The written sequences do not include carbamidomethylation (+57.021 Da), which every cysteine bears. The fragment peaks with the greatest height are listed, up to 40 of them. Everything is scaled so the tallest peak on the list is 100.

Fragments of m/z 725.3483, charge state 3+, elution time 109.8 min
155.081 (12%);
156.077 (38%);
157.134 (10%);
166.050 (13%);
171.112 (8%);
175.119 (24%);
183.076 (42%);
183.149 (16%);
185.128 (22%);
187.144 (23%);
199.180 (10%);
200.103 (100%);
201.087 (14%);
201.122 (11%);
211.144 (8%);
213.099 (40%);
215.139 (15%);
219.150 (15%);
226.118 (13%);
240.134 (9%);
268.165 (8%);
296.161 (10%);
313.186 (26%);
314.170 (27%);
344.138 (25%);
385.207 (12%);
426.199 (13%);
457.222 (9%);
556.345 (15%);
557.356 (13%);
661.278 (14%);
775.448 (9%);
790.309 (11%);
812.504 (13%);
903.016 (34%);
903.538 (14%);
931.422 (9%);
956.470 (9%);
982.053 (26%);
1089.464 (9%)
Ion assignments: y_1 = 156.08, y_2 = 213.10, y_3 = 344.14, y_4 = 457.22, y_6 = 661.28, y_10 = 1089.46, y_17++ = 931.42, b_2 = 200.10, b_3 = 313.19, b_2-NH3 = 183.08, b_3-NH3 = 296.16, internal-LA-CO = 157.13, internal-LA = 185.13, internal-AE = 201.09, internal-LAE = 314.17, internal-AELA = 385.21
Candidate: AQLAELAMEKDALEGM[Oxidation]IMGH [0.90]
Mods: oxidation on M16 | Theoretical neutral mass: 2173.0217 Da | Precursor mass error: +0.6 ppm | Explained intensity: 54% | Cleavages seen: 8 of 19 | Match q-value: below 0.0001 | Source protein: CBS domain protein (SPO2201, Q5LRC8) | Species: Ruegeria pomeroyi | Precursor neutral mass: 2173.023 Da

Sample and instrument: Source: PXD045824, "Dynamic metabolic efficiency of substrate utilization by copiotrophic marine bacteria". Species in the dataset: Alteromonas macleodii and Ruegeria pomeroyi DSS-3. Conditions of this sample: strain: DSS-3; material: cells; medium: glucose + acetate. Cleaved with trypsin. The measurements were made on Orbitrap Fusion.